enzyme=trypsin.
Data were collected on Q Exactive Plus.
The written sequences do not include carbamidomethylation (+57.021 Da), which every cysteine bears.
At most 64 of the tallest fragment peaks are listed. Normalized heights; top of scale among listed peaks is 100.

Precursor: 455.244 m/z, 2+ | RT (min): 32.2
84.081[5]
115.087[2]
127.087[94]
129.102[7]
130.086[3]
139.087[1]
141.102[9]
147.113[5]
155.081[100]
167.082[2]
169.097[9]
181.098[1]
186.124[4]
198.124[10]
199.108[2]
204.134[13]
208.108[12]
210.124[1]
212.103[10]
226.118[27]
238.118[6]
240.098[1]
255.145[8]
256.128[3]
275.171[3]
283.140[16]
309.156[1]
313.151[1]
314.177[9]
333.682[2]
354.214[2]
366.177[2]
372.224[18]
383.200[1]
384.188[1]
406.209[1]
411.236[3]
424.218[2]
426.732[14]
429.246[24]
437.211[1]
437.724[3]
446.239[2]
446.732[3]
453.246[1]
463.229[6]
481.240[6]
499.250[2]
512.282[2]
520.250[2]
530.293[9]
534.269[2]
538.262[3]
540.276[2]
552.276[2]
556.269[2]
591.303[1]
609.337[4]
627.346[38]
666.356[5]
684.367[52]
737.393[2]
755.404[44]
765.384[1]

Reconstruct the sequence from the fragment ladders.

Converting the precursor at m/z 455.244 (2+) to neutral mass gives 908.473 Da.

The y series is read from the C-terminus and starts from water plus a proton (19.018):
y1 147.113: +128.095 = K
y2 204.134: +57.021 = G
y3 275.171: +71.037 = A
y4 372.224: +97.053 = P
y5 429.246: +57.022 = G
y6 530.293: +101.047 = T
y7 627.346: +97.053 = P
y8 684.367: +57.021 = G
y9 755.404: +71.037 = A
Spacing between the final y ion and MH+: 154.08 = perhaps G + P (order unknown)

b series | from N-terminus | start H+ (1.007):
b2 155.081: +154.074 = perhaps G + P (order unknown)
b3 226.118: +71.037 = A
b4 283.140: +57.022 = G
b6 481.240: +198.100 = perhaps P + T (order unknown)
b7 538.262: +57.022 = G

Result: [154.074]AGPTGPAGK, incomplete where a mass is shown.

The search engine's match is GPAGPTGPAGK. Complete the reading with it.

Gap 154.074 -> GP (154.074)
Whole peptide: calculated 908.472 Da, measured 908.473.

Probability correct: 0.99
Ion assignments:
84.08,imm K-NH3
127.09,a2
129.10,y1-H2O
130.09,y1-NH3
141.10,int PA-CO
147.11,y1
155.08,b2
169.10,int PA
181.10,int PT-H2O
186.12,y2-H2O
198.12,a3
199.11,int PT
204.13,y2
208.11,b3-H2O
226.12,b3
238.12,int GPT-H2O
255.15,a4
256.13,int GPT
275.17,y3
283.14,b4
313.15,int GPTG
314.18,y7++
333.68,y8-H2O++
354.21,y4-H2O
372.22,y4
424.22,int PAGPT
426.73,y10++
429.25,y5
446.24,precursor-H2O++
446.73,precursor-NH3++
453.25,a6
463.23,b6-H2O
481.24,b6
512.28,y6-H2O
520.25,b7-H2O
530.29,y6
538.26,b7
609.34,y7-H2O
627.35,y7
666.36,y8-H2O
684.37,y8
737.39,y9-H2O
755.40,y9